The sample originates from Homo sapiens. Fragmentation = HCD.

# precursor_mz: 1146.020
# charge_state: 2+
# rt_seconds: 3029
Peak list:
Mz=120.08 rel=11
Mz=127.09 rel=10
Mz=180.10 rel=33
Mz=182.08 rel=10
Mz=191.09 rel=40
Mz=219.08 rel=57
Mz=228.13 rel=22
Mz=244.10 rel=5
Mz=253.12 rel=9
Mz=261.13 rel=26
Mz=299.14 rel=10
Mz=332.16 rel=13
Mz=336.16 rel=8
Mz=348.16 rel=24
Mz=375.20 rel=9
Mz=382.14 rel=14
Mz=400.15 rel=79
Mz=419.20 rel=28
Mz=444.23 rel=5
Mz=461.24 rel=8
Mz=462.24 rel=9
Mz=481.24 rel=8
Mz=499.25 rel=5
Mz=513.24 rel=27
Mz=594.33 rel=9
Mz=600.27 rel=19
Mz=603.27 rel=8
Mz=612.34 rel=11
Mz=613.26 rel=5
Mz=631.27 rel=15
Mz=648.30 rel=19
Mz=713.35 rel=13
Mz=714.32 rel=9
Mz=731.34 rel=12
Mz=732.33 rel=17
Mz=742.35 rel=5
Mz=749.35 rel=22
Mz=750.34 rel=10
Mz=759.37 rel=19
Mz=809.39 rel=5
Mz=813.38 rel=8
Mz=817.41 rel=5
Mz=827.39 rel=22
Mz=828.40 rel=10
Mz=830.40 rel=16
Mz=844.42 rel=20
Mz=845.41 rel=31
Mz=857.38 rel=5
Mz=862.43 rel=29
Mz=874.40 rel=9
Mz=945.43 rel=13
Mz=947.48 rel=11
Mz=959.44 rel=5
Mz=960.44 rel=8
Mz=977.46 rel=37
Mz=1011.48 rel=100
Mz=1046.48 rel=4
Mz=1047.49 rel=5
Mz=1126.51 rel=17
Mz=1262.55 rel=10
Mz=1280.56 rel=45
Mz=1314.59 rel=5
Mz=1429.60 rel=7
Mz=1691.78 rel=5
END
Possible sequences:
1. LNFSGETLDSTDPSNLSLM(ox)AY 99%
Chemical formula: C98H151N23O38S; Intensity explained: 80%; Protein: NLR family member X1 (NLRX1, Q86UT6); Protein positions: 404-424; Taxon: Homo sapiens; Neutral mass: 2290.025 Da
Annotated peaks: y9 at 1011.48, y3 at 400.15, internal M(ox)A at 219.08, b12 at 1280.56, internal M(ox)A-CO at 191.09, b9 at 977.46, b8-NH3 at 845.41, b8 at 862.43, internal SLM(ox)A at 419.20, y4 at 513.24, internal LM(ox) at 261.13, internal SLM(ox) at 348.16, y7 at 827.39, b2 at 228.13, b7 at 749.35, b8-H2O at 844.42, y5 at 600.27, b6 at 648.30, y10 at 1126.51, b6-NH3 at 631.27, y3-H2O at 382.14, y6 at 713.35, internal LM(ox)A at 332.16, b7-H2O at 731.34, y9-CH4SO at 947.48, internal PSNLSL at 612.34, immonium F at 120.08, internal PSN at 299.14, y1 at 182.08, b12-H2O at 1262.55, b3 at 375.20, y2 at 253.12, b4 at 462.24, y3-CH4SO at 336.16, internal LSLM(ox) at 461.24, y7-H2O at 809.39, b16 at 1691.78, b9-H2O at 959.44, y12 at 1314.59, b4-H2O at 444.23, internal PSNLS at 499.25, b10-H2O at 1046.48